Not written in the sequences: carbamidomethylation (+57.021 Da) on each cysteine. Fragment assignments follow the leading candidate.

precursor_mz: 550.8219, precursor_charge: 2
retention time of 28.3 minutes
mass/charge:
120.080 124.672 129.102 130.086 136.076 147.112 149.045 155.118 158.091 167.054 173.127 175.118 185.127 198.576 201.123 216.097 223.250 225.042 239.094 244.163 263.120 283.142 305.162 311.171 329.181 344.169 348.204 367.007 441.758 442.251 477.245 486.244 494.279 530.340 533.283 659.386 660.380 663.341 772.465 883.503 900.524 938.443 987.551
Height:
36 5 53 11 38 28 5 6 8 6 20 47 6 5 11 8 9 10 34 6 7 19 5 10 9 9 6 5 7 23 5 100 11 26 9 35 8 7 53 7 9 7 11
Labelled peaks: y1-18 (129.102), y1-17 (130.086), y1 (147.112), a2 (173.127), b2 (201.123), b3-18 (311.171), b3 (329.181), y7-18^2+ (441.758), y7-17^2+ (442.251), y8^2+ (494.279), y4 (530.340), y5 (659.386), y6 (772.465), y7-17 (883.503), y7 (900.524), y8 (987.551)
Possible peptides:
  LSQLENLRK (near certain, 99%)
PTMs: none
Molecular formula: C47H85N15O15
Calculated mass: 1099.6350 Da
Precursor mass error: -5.2 ppm
Cleavages seen: 6 of 8
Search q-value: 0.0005
Protein's organism: Mus musculus
Precursor neutral mass: 1099.629 Da

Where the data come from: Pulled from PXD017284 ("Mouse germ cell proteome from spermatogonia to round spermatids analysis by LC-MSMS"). Sampled organism(s): Mus musculus. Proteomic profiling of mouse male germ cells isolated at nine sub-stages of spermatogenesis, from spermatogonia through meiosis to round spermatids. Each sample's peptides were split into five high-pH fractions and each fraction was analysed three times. Recorded for this sample: material: male germ cells; fraction: fraction 4. Enzymatic digestion was performed using trypsin. The instrument in this experiment was Q Exactive HF; ions were fragmented by HCD.